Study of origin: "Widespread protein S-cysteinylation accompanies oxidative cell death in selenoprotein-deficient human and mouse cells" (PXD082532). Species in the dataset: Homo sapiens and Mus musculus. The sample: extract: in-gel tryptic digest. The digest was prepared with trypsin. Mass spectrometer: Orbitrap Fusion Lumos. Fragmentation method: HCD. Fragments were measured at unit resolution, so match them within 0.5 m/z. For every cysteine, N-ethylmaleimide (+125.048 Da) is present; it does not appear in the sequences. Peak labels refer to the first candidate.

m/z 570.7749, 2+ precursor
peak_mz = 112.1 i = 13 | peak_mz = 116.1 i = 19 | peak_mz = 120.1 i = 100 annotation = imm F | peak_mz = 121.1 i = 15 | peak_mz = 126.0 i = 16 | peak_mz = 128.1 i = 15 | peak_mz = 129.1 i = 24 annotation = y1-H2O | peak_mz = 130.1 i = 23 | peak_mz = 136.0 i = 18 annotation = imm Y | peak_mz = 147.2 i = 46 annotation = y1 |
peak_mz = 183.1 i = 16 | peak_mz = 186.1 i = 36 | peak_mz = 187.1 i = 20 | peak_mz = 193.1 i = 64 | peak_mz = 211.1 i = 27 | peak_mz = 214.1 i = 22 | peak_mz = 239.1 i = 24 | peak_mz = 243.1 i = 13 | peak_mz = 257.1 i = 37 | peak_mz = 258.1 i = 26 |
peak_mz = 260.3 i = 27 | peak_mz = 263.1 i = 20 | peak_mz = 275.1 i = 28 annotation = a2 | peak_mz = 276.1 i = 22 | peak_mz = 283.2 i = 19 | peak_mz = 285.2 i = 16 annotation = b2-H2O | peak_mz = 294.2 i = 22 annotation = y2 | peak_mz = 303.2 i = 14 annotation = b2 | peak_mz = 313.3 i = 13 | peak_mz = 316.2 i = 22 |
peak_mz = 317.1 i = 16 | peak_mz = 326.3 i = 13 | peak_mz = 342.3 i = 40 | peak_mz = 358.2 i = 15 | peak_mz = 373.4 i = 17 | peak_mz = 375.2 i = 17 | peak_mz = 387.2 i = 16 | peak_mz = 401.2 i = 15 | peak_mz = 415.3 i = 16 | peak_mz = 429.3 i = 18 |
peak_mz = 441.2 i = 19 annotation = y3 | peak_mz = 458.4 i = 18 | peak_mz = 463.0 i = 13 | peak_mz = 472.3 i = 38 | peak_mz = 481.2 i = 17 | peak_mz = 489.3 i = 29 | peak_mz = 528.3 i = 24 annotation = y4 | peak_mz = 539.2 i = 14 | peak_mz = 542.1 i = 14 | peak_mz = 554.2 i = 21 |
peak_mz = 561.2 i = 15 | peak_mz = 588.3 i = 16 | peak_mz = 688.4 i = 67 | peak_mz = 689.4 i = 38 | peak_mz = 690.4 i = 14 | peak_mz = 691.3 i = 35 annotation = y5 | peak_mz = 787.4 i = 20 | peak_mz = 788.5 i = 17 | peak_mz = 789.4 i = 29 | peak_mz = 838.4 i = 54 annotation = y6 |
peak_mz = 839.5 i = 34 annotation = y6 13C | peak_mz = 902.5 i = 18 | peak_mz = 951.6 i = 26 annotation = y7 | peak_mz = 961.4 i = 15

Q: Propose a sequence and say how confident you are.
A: [Acetyl]-M[Oxidation]LFYSFFK
ID confidence: 0.99
Next best: none found

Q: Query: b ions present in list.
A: b2.

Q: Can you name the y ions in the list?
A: y1, y2, y3, y4, y5, y6 and y7.

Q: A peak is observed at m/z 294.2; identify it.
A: The identity of the m/z 294.2 peak is y2: the last 2 residues (FK), charge 1+.